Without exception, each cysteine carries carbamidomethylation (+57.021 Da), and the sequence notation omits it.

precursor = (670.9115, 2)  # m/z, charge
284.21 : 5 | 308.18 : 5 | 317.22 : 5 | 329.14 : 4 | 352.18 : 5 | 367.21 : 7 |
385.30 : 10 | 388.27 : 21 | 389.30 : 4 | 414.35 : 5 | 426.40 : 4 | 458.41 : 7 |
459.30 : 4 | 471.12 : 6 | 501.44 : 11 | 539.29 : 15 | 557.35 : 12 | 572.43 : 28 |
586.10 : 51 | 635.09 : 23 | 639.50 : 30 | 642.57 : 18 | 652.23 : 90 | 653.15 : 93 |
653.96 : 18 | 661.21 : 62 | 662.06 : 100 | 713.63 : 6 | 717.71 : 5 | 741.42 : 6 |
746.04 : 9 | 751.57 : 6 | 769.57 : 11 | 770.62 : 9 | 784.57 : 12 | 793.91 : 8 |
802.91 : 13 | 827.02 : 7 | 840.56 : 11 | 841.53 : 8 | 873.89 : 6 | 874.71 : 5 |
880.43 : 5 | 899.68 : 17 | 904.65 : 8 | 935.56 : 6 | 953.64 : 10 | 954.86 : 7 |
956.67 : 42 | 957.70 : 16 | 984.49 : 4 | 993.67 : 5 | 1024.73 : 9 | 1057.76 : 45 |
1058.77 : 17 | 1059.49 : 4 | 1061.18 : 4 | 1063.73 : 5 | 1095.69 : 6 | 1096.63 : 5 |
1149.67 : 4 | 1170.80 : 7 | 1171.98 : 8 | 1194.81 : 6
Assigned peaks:
b3 284.21
y3 317.22
b4-H2O 367.21
b4 385.30
y4 388.27
y4 iso1 389.30
a5 414.35
y5 501.44
b6-H2O 539.29
b6 557.35
y6 572.43
y12(2+) 586.10
p-H2O(2+) 662.06
b8-H2O 751.57
b8 769.57
y8 784.57
b9 840.56
b9 iso1 841.53
y9 899.68
b10-H2O 935.56
b10 953.64
y10 956.67
y10 iso1 957.70
b11 1024.73
y11 1057.76
y11 iso1 1058.77
b12-H2O 1063.73
y12 1170.80
b13 1194.81
Proposed sequence: VALTGDIVALAGLK (confident, 99%)
PTMs: none | Molecular formula: C61H109N15O18 | Share of listed intensity explained: 50% | Bonds covered: 10 of 13 | Precursor neutral mass: 1339.808 Da | Residues whose order the peaks leave open: V1-A2, I7-V8, G12-L13

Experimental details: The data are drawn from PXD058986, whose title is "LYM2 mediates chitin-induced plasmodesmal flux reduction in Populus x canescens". Derived from Populus tremula x Populus alba. Conditions of this sample: strain: INRA 717-1B4; material: leaf; extract: chitin bead affinity pull-down, SDS-PAGE gel slice in-gel tryptic digest. Proteins were proteolysed with trypsin. These spectra were measured on LTQ Orbitrap Velos. Expect fragment mass errors of up to 0.5 m/z.